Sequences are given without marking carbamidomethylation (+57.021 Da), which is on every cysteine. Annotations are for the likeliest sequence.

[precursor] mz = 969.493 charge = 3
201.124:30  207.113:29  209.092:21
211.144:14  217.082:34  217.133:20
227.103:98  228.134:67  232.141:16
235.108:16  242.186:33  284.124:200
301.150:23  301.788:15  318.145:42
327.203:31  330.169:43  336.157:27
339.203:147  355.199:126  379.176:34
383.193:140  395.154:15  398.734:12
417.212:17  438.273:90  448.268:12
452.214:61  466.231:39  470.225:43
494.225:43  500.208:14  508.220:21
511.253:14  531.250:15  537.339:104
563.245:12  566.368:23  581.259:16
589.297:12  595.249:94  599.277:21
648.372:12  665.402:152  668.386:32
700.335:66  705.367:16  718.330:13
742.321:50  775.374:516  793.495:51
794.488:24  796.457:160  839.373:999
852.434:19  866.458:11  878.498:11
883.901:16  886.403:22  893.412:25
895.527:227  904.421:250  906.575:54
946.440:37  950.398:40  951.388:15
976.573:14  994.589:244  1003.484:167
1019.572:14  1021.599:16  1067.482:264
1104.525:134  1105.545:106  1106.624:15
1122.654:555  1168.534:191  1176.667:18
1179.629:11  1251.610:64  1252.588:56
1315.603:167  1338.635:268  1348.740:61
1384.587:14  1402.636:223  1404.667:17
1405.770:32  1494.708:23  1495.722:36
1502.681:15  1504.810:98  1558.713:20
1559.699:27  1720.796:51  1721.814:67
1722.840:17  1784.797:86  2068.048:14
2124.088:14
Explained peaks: 232.141 -> y2 +GR; 379.176 -> y3 +M[Oxidation]; 508.220 -> y4 +E; 595.249 -> y5 +S; 742.321 -> y6 +F; 839.373 -> y7 +P; 1067.482 -> y9 +VE; 1168.534 -> y10 +T; 1315.603 -> y11 +F; 1402.636 -> y12 +S; 1558.713 -> y14 +GV; 1784.797 -> y16 +PE; 217.082 -> b2 +TD; 330.169 -> b3 +L; 796.457 -> b7; 398.734 -> b7(2+); 895.527 -> b8 +V; 448.268 -> b8(2+); 994.589 -> b9 +V; 1122.654 -> b10 +Q; 1348.740 -> b12 +PE; 1405.770 -> b13 +G; 531.250 -> y5-CH4SO; 775.374 -> y7-CH4SO; 904.421 -> y8-CH4SO; 950.398 -> y8-H2O; 951.388 -> y8-NH3; 1003.484 -> y9-CH4SO; 1251.610 -> y11-CH4SO; 1338.635 -> y12-CH4SO; 883.901 -> y16-H2O(2+); 878.498 -> b8-NH3; 976.573 -> b9-H2O; 201.124 -> TV internal; 207.113 -> SF-CO internal; 209.092 -> PE-H2O internal; 211.144 -> PL internal; 227.103 -> PE internal; 228.134 -> QV internal; 235.108 -> SF internal; 242.186 -> LK internal; 284.124 -> PEG internal; 318.145 -> SFT-H2O internal; 327.203 -> QVV internal; 336.157 -> SFT internal; 339.203 -> PLQ internal; 383.193 -> PEGV internal; 438.273 -> PLQV internal; 470.225 -> PEGVS internal; 537.339 -> PLQVV internal; 665.402 -> PLQVVQ internal
Candidates, best first:
1. TDLKPLQVVQPEGVSFTVEPFSEM[Oxidation]GR (0.99)
PTMs: oxidation on M24; Elemental formula: C129H204N32O42S; Theoretical neutral mass: 2905.4532 Da; Cleavages seen: 18 of 25; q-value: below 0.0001; Observed mass: 2905.457 Da

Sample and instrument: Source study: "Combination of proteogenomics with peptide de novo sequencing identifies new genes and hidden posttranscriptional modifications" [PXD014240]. In terms of species, the sample is from Sordaria macrospora. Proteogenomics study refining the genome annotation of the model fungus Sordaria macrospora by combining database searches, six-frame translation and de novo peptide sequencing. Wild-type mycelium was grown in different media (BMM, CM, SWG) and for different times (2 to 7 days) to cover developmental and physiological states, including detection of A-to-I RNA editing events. Sample conditions: strain: R19027 (wild type); genotype: wild type; genome: PRJNA391581; material: mycelium; time: 7 days; medium: BMM liquid medium; method: trypsin digestion, pH 8. The protein sample was treated with trypsin for digestion.